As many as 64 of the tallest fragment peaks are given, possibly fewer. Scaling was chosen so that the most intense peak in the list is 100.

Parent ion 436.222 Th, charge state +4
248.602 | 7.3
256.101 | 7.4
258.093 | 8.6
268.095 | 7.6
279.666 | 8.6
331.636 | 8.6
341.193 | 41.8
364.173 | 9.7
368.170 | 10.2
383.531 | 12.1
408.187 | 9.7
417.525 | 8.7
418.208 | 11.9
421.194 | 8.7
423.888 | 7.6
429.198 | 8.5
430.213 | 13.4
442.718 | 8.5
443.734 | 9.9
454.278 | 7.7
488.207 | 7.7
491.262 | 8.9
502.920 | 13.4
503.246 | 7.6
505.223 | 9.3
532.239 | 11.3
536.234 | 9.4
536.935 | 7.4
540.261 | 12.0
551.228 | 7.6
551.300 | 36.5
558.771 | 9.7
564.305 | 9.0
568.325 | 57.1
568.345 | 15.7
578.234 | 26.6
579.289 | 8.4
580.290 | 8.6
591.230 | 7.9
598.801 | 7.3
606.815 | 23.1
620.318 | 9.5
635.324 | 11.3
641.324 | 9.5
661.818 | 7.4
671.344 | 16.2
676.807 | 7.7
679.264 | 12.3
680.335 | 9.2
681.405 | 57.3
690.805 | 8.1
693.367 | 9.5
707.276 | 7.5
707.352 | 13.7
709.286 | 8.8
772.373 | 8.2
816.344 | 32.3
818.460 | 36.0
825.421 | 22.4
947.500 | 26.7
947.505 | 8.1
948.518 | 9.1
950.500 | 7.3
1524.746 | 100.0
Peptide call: TVQGSGHQEHINIH[+57.0215]K
Probability: 70%
Neutral mass: 1740.859 Da
Marked peaks: 341.19 (y2), 423.89 (y10+++), 430.21 (b12+++), 454.28 (y3), 551.30 (y4-NH3), 568.33 (y4), 606.82 (y9++), 635.32 (y10++), 681.41 (y5), 707.35 (y12++), 818.46 (y6), 947.51 (y7), 1524.75 (y13-NH3)

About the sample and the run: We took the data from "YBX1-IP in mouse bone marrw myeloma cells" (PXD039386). The sample analysed here came from Mus musculus. Experimental condition: material: bone marrow myeloma cells; treatment: immunoprecipitation with anti-YBX1 antibody; extract: YBX1 immunoprecipitate, in-gel trypsin digest. Cleaved with trypsin. Data were collected with CID fragmentation on Q Exactive HF.